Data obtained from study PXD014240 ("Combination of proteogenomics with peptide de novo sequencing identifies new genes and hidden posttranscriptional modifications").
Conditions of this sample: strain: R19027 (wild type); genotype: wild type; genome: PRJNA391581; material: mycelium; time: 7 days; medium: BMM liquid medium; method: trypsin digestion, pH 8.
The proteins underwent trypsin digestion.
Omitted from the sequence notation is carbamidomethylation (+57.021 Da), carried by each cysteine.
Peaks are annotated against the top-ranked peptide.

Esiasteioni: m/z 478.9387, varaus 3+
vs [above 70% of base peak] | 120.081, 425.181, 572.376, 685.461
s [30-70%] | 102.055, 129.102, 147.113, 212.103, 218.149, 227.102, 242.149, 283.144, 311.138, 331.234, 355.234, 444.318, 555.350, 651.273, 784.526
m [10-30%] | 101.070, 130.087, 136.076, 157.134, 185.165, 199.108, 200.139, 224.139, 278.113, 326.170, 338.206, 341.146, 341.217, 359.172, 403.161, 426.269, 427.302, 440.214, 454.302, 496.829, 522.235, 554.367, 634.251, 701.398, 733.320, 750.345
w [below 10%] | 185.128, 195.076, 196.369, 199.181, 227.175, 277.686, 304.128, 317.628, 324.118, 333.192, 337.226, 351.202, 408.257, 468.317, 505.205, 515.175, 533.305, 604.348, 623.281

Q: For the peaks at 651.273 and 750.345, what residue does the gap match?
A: Measured gap 99.072 versus residue mass 99.068: a match to valine (V).

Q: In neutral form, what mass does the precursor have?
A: (m/z − 1.00728) × 3 = 1433.794 Da.

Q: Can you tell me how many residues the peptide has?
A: The peptide is 12 residues long.

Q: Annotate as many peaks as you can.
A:
- 147.113: y1
- 218.149: y2
- 331.234: y3
- 444.318: y4
- 572.376: y5
- 685.461: y6
- 784.526: y7
- 311.138: b2
- 425.181: b3
- 522.235: b4
- 651.273: b5
- 750.345: b6
- 129.102: y1-H2O
- 130.087: y1-NH3
- 200.139: y2-H2O
- 555.350: y5-NH3
- 505.205: b4-NH3
- 634.251: b5-NH3
- 733.320: b6-NH3
- 283.144: a2
- 623.281: a5
- 157.134: int(IA-CO)
- 185.128: int(IA)
- 199.108: int(PE-CO)
- 199.181: int(LI-CO)
- 212.103: int(NP)
- 227.102: int(PE)
- 227.175: int(LI)
- 242.149: int(IQ)
- 278.113: int(YN)
- 326.170: int(PEV)
- 341.146: int(NPE)
- 341.217: int(VIQ)
- 355.234: int(IQL)
- 426.269: int(QLIA)
- 440.214: int(NPEV)
- 454.302: int(VIQL)
- 468.317: int(IQLI)
- 101.070: imm. Q
- 102.055: imm. E
- 120.081: imm. F
- 136.076: imm. Y

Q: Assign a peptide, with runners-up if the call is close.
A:
  FYNPEVIQLIAK | confident